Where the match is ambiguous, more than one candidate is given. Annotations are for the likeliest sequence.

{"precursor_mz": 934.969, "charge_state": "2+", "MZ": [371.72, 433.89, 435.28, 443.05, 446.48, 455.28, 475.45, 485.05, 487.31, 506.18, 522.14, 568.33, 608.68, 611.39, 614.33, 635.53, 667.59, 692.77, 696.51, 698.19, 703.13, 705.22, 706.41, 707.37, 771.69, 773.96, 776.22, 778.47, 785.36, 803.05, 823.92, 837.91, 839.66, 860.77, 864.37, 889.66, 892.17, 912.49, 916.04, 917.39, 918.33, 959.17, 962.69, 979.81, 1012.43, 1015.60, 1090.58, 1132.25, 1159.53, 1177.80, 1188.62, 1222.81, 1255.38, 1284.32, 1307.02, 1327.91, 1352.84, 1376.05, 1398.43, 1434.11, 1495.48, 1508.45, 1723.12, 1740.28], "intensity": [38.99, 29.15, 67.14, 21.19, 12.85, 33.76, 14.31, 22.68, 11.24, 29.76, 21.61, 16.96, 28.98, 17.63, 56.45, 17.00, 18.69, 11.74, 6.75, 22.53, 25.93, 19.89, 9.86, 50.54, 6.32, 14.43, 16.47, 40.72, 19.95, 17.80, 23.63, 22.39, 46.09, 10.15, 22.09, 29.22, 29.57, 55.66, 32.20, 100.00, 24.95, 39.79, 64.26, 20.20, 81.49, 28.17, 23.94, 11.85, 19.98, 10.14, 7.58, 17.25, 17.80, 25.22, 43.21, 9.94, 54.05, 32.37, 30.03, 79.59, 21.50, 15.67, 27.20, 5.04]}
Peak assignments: y4 = 435.28 | y5 = 522.14 | y6 = 635.53 | y8 = 839.66 | y13 2+ = 698.19 | b4 = 475.45 | b8 = 917.39 | b10 = 1177.80 | b16 = 1723.12 | b8 13C = 918.33
ID: [Acetyl]-EAMTDIITLFGLSSNSK
P(correct): 0.90
Other possibilities: none close
Modified residues: acetylation on the N-terminus
Elemental formula: C81H133N19O29S
Calculated mass: 1867.9237 Da
Matched intensity: 19%
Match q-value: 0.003
Source protein: Carnitine O-palmitoyltransferase 1, liver isoform (CPT1A, P50416)
Location: 756-772
Organism: Homo sapiens
Measured neutral mass: 1867.923 Da
Order taken from the database: E1-T4, D5-T8, S14-S16

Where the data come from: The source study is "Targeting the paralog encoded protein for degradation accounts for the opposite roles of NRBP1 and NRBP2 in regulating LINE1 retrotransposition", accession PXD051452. The sample comes from Homo sapiens. The study asks how the paralogous pseudokinases NRBP1 and NRBP2 regulate LINE1 retrotransposition. Endogenous NRBP1/2 was immunoprecipitated from MCF-7 cells with an antibody recognising both proteins and compared with a normal rabbit IgG control, in three replicates, to define the interactome. Conditions of this sample: strain: MCF-7; material: cells; extract: immunoprecipitate, in-gel trypsin digest. For digestion, trypsin was used. Fragment masses are of low resolution, good to about 0.5 m/z.